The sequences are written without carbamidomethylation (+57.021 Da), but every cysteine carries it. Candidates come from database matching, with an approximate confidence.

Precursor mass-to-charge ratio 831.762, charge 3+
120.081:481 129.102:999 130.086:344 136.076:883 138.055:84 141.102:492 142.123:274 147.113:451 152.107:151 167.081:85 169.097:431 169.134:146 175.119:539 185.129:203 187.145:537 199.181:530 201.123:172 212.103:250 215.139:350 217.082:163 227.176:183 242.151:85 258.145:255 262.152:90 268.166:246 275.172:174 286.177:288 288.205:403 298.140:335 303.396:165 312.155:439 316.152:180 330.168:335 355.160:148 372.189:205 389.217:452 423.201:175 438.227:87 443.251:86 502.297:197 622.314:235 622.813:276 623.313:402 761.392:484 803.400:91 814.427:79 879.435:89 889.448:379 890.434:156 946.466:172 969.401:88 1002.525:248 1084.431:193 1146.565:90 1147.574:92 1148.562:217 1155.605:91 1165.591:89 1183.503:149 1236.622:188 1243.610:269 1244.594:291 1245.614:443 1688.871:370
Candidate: LTPAPSTHPNLQAYLQGNTQVSR, strong
Modified residues: none; Molecular formula: C108H173N33O35; Bond coverage: 9 of 22; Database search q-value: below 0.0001; Taxon: Felis catus; Order taken from the database: L1-T2, P3-H8, P9-Q12, G17-V21
Fragment ions: 175.119 -> y1, 262.152 -> y2, 761.392 -> y7, 889.448 -> y8, 1002.525 -> y9, 1165.591 -> y10, 1236.622 -> y11, 1688.871 -> y15, 215.139 -> b2, 372.189 -> y7-H2O²⁺, 1147.574 -> y10-H2O, 1148.562 -> y10-NH3, 187.145 -> a2, 423.201 -> PSTH internal, 136.076 -> immonium Y

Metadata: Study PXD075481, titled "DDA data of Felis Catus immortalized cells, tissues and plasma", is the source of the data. Sample organism: Felis catus. Resource study building a PeptideAtlas of the domestic cat proteome from immortalized feline cell lines, several tissues and serum using DDA proteomics. Tissues come from a single healthy cat, acquired as technical replicate runs; the aim is identification coverage, not comparison between groups. The sample: material: brain tissue; health: healthy. Enzyme used for proteolysis: trypsin. How were the spectra acquired? On Q Exactive HF, using HCD.